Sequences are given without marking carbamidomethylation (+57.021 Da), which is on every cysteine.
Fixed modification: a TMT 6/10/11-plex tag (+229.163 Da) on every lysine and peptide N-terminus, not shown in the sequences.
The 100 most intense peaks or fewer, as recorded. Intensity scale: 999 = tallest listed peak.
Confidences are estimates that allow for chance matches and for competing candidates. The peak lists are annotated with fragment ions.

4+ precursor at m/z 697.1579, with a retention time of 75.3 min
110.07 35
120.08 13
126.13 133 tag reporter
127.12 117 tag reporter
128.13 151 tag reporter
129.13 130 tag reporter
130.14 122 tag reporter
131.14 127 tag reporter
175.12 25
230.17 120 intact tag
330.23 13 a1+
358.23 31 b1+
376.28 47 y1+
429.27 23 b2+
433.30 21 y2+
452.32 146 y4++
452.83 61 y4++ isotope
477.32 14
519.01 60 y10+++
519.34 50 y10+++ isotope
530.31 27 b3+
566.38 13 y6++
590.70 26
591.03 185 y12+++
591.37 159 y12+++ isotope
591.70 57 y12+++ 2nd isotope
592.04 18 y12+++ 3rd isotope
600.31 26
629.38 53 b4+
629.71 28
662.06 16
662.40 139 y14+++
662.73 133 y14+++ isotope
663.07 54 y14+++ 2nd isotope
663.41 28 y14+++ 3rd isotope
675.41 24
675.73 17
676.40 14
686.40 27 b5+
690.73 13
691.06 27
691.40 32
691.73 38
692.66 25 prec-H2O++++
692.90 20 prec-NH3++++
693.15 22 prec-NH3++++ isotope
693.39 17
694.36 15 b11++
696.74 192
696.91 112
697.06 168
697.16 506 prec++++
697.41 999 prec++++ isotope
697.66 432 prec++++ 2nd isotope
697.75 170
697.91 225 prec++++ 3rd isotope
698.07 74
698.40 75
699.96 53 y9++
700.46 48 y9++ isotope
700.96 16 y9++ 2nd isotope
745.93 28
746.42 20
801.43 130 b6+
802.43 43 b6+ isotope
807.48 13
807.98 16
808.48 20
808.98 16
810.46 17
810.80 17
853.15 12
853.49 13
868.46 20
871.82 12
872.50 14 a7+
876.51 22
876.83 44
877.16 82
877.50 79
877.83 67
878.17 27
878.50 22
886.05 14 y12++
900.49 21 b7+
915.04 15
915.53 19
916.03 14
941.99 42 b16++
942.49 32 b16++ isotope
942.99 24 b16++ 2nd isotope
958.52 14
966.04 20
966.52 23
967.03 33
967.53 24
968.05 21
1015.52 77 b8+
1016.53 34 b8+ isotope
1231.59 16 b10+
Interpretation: QATVGDVN(+0.98)TDRPGLLDLKGK
Est. probability: 99%
Formula: C113[13C]12H212N29[15N]3O38
Precursor mass error: +2.5 ppm
Matched intensity: 73%
Bond coverage: 14 of 19

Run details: Sample species: Mus musculus. The sample: material: bone marrow myeloid progenitor cells (Lineage- Sca1- Kit+); genotypes mixed: control (Elp3 floxed) and Elp3-deficient (Elp3 floxed vav-iCre), 3 each. Proteins were digested with trypsin. Mass spectrometer: Q Exactive.